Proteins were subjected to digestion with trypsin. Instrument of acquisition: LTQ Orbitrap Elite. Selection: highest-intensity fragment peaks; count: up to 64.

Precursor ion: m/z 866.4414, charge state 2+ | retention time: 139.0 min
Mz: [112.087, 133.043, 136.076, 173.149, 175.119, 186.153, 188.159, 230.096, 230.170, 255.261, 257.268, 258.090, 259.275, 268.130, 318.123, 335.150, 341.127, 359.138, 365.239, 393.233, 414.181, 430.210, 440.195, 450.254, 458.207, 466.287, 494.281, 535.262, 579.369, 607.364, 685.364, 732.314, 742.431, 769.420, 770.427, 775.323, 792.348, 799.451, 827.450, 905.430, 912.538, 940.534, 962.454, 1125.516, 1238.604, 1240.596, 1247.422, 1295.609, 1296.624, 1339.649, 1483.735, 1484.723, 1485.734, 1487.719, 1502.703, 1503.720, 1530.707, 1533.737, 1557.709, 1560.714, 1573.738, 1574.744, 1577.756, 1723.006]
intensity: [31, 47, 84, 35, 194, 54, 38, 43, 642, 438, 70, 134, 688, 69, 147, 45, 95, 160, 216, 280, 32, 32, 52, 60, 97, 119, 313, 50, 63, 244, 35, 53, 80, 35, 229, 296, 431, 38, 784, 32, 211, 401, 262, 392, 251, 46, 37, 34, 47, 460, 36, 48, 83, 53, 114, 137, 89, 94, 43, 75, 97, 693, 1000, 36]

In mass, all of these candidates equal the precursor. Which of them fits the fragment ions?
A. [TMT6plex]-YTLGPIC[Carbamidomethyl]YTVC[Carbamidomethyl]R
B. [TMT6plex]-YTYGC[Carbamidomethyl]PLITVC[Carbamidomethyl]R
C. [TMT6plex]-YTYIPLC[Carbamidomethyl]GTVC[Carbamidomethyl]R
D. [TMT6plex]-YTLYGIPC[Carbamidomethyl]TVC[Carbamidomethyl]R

Choice D, [TMT6plex]-YTLYGIPC[Carbamidomethyl]TVC[Carbamidomethyl]R. Matched fragment ions of the b and y series: 9 for A, 7 for B, 9 for C and 15 for D.

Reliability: almost certain
Peak identities: 175.119 (y1+ +R), 335.150 (y2+ +C[Carbamidomethyl]), 535.262 (y4+ +TV), 792.348 (y6+ +PC[Carbamidomethyl]), 905.430 (y7+ +I), 962.454 (y8+ +G), 1125.516 (y9+ +Y), 1238.604 (y10+ +L), 1339.649 (y11+ +T), 393.233 (b1+ +[TMT6plex]-Y), 494.281 (b2+ +T), 607.364 (b3+ +L), 770.427 (b4+ +Y), 827.450 (b5+ +G), 940.534 (b6+ +I), 318.123 (y2-NH3+), 775.323 (y6-NH3+), 365.239 (a1+), 466.287 (a2+), 579.369 (a3+), 742.431 (a4+), 799.451 (a5+), 912.538 (a6+), 230.096 (internal-PC[Carbamidomethyl]-CO), 258.090 (internal-PC[Carbamidomethyl]), 341.127 (internal-PC[Carbamidomethyl]T-H2O), 359.138 (internal-PC[Carbamidomethyl]T), 458.207 (internal-PC[Carbamidomethyl]TV), 112.087 (R-NH3 immonium), 133.043 (C(cam) immonium), 136.076 (Y immonium), 230.170 (cleaved tag)